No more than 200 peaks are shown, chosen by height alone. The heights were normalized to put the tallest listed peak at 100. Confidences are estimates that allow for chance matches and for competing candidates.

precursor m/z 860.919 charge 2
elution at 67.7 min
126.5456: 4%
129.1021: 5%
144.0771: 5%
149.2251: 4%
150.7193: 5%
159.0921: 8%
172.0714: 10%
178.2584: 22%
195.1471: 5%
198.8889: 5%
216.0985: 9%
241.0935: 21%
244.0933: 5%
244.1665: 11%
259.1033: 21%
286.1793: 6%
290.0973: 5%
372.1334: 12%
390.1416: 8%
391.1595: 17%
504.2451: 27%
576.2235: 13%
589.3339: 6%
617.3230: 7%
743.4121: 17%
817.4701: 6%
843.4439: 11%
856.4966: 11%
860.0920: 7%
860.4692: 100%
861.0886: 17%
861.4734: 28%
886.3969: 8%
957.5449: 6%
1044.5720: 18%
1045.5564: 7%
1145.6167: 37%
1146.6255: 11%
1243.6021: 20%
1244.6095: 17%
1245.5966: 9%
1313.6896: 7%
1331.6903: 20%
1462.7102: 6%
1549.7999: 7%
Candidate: (+43.01)-QSMWTSTISSHLATK - highly likely
Mods: carbamylation on the N-terminus; Molecular formula: C73H117N21O25S; Calculated monoisotopic mass: 1719.8250 Da; Matched intensity: 38%; Backbone bonds with an ion: 8 of 14; Residues whose order the peaks leave open: S9-K15
Fragment matches:
129.1021: y1-18
144.0771: a1
159.0921: Imm-W
172.0714: b1
241.0935: b2-18
259.1033: b2
372.1334: b3-18
390.1416: b3
576.2235: b4
743.4121: y7
856.4966: y8
957.5449: y9
1044.5720: y10
1145.6167: y11
1146.6255: y11 isotope
1313.6896: y12-18
1331.6903: y12
1462.7102: y13

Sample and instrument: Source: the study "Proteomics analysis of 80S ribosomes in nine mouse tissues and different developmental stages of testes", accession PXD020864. The origin of the sample is Mus musculus. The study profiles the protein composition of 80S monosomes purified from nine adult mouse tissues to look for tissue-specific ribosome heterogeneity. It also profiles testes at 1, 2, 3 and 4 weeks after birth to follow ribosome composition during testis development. Experimental condition: material: liver; time: adult; extract: 80S ribosome (monosome) proteins. Proteins were subjected to digestion with trypsin. Spectra from Orbitrap Fusion Lumos, fragmentation method HCD.